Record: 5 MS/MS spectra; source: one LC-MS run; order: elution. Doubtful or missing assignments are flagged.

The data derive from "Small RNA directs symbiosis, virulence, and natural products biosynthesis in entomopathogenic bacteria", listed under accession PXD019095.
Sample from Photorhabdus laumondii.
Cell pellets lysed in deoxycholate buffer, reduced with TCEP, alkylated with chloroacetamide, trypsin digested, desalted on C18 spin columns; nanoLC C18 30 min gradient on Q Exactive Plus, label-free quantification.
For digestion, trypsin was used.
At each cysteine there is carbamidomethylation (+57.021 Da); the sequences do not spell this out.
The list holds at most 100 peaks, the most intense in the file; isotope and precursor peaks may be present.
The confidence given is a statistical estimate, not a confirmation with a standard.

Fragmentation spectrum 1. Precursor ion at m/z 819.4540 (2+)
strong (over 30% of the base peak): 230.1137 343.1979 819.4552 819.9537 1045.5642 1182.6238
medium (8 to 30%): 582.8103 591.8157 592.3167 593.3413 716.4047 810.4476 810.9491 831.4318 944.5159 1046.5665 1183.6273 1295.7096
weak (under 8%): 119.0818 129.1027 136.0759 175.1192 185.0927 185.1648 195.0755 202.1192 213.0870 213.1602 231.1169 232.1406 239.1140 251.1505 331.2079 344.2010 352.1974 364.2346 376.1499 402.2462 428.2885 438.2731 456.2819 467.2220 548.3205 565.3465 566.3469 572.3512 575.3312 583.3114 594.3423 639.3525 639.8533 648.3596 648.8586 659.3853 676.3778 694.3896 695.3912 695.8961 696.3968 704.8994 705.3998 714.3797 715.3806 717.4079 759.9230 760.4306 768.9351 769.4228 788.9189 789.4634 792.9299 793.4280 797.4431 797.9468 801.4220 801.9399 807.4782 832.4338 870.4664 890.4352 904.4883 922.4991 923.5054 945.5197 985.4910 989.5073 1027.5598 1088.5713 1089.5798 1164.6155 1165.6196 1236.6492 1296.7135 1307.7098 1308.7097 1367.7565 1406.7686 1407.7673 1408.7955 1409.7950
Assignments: none made
Top hit: no peptide assigned

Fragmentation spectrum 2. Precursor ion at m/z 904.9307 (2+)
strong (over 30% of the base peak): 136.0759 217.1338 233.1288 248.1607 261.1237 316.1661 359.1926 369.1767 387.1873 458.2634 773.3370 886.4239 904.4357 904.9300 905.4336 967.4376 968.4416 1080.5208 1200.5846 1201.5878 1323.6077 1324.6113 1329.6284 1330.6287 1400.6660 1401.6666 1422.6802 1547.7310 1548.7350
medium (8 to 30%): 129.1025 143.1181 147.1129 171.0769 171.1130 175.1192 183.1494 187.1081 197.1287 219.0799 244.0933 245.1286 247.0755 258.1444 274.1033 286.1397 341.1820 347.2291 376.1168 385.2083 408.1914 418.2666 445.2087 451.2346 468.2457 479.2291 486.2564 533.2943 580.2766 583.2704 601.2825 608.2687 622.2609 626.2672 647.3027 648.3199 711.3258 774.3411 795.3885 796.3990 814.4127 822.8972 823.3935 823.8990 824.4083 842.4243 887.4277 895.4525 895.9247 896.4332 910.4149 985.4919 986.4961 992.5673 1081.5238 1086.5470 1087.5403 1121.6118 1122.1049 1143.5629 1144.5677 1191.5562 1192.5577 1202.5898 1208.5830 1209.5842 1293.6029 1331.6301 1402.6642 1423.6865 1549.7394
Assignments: none made
Top hit: not identified

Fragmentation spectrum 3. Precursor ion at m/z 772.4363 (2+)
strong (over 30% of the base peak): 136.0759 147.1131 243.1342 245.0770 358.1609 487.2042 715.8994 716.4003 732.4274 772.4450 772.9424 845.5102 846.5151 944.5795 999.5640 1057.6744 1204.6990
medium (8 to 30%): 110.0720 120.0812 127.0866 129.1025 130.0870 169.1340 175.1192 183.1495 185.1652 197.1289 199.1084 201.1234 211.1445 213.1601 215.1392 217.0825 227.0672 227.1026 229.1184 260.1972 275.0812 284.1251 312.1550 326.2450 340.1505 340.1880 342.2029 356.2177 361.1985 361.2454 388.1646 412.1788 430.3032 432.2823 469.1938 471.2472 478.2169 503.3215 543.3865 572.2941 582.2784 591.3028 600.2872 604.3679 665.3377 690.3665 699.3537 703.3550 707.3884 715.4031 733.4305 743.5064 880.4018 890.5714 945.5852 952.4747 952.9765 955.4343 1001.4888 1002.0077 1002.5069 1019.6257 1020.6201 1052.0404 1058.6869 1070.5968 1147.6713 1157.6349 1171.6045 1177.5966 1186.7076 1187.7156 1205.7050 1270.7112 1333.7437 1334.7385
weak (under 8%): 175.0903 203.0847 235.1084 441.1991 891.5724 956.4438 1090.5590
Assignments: y1 +K at 147.1131; y2 +L at 260.1972; y4 +GL at 430.3032; y5 +I at 543.3865; y7 +TV at 743.5064; y8 +F at 890.5714; y9 +E at 1019.6257; y10 +Q at 1147.6713; y11 +G at 1204.6990; y12 +E at 1333.7437; y13 2+ +P at 715.8994; b2 +LP at 211.1445; b3 +E at 340.1880; b9 at 1001.4888; b11 +IG at 1171.6045; y1-H2O at 129.1025; y1-NH3 at 130.0870; y13-NH3 2+ at 707.3884; a2 at 183.1495; p 2+ at 772.4450; int(PEG) at 284.1251; int(PEGQ) at 412.1788; imm. F at 120.0812; y13 2+ isotope at 716.4003; p 2+ isotope at 772.9424; y8 isotope at 891.5724; y9 isotope at 1020.6201; y11 isotope at 1205.7050; y12 isotope at 1334.7385
Top hit: LPEGQEFTVIGLLK 90%
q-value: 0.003
Probably mixed in: EDLELVLQTAATLK [z=2] - b2 at 245.0770; b3 at 358.1609; y3 at 361.2454; y4 at 432.2823; b4 at 487.2042; y5 at 503.3215; b5 at 600.2872; y6 at 604.3679; b6 at 699.3537; y7 at 732.4274; y8 at 845.5102; y9 at 944.5795; y10 at 1057.6744; y11 at 1186.7076

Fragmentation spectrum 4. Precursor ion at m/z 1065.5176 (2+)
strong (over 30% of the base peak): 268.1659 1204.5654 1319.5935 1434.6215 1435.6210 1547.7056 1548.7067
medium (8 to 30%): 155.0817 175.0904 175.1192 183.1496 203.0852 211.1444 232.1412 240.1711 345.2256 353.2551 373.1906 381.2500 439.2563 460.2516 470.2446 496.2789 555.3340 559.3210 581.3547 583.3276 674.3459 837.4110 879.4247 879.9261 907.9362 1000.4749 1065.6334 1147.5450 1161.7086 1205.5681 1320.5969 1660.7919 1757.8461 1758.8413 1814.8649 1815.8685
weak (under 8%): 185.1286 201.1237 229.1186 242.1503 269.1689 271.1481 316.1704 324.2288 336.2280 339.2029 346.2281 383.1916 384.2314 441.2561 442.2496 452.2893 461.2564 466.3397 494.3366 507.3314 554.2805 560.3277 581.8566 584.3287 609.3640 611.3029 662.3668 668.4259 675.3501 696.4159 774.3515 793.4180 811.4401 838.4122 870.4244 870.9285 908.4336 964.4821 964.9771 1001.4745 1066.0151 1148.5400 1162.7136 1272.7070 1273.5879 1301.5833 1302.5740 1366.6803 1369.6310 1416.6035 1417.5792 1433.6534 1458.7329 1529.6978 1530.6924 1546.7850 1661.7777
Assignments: none made
Top hit: no confident match
Several fragments fit a peptide of similar m/z: MAIGPIIDNGFYYDVDLGR [z=2] - y1 at 175.1192; b2 at 203.0852; y2 at 232.1412; b3 at 316.1704; y3 at 345.2256; b4 at 373.1906; y4 at 460.2516; b5 at 470.2446; y5 at 559.3210; b6 at 583.3276; y6 at 674.3459; b7 at 696.4159; b8 at 811.4401; y7 at 837.4110; y8 at 1000.4749; y9 at 1147.5450; y10 at 1204.5654

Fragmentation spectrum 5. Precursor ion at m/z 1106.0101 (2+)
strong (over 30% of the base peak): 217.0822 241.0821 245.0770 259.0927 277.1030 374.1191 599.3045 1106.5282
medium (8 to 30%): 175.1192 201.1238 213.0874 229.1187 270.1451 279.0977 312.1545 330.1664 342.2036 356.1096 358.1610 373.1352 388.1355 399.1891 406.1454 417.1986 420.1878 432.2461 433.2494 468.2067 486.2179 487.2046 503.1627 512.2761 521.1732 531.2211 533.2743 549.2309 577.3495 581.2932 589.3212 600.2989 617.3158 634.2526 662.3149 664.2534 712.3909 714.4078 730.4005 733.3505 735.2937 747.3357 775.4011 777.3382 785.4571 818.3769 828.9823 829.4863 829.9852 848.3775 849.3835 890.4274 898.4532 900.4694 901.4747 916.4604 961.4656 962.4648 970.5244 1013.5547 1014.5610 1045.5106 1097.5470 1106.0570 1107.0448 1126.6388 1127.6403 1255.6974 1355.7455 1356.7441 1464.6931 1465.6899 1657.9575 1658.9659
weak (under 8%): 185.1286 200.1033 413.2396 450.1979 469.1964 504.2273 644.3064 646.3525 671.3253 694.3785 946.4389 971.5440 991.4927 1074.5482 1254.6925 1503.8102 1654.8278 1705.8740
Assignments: none made
Top hit: unidentified
Several fragments fit a peptide of similar m/z: YDINSDFTQLLDAHAAFLR [z=2] - y1 at 175.1192; b2 at 279.0977; y5 at 577.3495; y6 at 714.4078; y8 at 900.4694; y9 at 1013.5547; y10 at 1126.6388; y11 at 1254.6925; y12 at 1355.7455